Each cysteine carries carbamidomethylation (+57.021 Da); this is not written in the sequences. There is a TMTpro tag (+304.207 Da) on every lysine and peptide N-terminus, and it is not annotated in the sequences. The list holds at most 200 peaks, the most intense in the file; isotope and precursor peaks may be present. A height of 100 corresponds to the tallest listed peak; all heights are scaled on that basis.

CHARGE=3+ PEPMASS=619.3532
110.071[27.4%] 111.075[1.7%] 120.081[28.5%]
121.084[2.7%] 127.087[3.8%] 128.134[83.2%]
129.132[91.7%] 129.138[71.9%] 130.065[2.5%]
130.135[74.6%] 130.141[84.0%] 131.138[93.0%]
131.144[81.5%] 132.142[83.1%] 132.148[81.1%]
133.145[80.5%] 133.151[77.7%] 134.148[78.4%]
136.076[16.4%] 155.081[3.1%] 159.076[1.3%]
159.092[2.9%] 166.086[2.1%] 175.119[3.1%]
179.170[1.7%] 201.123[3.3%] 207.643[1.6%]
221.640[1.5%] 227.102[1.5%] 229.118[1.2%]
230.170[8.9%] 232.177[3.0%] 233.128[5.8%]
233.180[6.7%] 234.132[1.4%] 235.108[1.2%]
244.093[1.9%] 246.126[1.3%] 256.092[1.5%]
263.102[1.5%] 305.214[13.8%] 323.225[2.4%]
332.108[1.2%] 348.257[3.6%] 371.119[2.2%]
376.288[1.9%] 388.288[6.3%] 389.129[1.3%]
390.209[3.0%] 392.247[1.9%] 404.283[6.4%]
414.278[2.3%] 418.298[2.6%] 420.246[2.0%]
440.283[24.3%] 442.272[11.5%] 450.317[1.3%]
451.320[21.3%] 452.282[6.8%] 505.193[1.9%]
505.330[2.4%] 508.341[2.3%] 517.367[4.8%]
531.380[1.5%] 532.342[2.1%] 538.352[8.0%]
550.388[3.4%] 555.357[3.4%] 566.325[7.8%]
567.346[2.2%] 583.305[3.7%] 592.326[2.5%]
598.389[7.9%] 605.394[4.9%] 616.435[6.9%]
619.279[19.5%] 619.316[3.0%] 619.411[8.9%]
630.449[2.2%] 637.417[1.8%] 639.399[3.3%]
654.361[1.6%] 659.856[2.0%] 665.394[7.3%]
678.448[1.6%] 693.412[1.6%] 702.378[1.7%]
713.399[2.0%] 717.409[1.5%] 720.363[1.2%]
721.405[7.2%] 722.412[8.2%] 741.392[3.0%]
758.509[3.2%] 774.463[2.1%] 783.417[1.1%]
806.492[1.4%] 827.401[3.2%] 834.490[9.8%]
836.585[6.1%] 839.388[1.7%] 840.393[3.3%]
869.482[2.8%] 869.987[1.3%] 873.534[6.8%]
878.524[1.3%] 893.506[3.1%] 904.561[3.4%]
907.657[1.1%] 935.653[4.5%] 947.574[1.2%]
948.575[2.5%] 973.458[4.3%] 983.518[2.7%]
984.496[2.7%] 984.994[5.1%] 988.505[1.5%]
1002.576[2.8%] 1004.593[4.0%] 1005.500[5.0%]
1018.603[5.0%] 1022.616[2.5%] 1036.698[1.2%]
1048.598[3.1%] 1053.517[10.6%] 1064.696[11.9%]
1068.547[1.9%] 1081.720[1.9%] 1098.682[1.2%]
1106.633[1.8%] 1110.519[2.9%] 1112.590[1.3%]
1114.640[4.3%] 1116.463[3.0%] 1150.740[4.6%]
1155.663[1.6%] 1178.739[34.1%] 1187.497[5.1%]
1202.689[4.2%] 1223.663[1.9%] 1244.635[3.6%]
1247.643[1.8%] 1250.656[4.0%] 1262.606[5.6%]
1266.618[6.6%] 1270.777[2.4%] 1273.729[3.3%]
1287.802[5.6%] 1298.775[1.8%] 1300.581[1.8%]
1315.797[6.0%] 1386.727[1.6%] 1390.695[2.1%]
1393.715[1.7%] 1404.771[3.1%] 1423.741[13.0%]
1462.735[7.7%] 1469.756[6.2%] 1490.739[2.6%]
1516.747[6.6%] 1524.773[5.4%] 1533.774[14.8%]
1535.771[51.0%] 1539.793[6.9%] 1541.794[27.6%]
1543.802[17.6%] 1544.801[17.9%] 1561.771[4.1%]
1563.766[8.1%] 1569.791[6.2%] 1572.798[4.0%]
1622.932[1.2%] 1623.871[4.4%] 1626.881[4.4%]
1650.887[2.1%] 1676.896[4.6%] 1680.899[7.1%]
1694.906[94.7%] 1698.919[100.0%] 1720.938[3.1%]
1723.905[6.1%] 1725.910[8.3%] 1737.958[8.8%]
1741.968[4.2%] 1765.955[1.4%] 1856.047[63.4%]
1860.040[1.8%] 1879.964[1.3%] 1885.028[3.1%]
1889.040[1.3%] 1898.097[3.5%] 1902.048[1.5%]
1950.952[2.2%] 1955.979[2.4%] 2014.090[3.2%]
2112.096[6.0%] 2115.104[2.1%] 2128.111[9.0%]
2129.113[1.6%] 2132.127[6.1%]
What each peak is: imm. F (120.081), imm. F M+1 (121.084), reporter ion (128.134), reporter ion (129.132), reporter ion (129.138), reporter ion (130.135), reporter ion (130.141), reporter ion (131.138), reporter ion (131.144), reporter ion (132.142), reporter ion (132.148), reporter ion (133.145), reporter ion (133.151), reporter ion (134.148), whole tag (305.214), y1 (451.320), b1 (452.282), y2 (538.352), y3 (639.399), b3 (654.361), a4 (713.399), b4 (741.392), y6 (1002.576), b6 (1005.500), y8 (1202.689), y9 (1273.729), y10 (1404.771), p (1856.047)
Best match: FMASIEVITSK and a sodium ion in place of a proton (+21.982 Da), position not fixed by the fragments
Confidence: 40%

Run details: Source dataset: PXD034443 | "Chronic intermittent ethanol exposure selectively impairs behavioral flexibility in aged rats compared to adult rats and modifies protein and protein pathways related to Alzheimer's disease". Taxonomy: Rattus norvegicus. Sample conditions: material: hippocampus; time: aged (70 weeks old at start); tmt mix: ethanol gavage and water gavage rats; fraction: 18. For digestion, trypsin was used. Measurements were performed with Q Exactive HF as the instrument.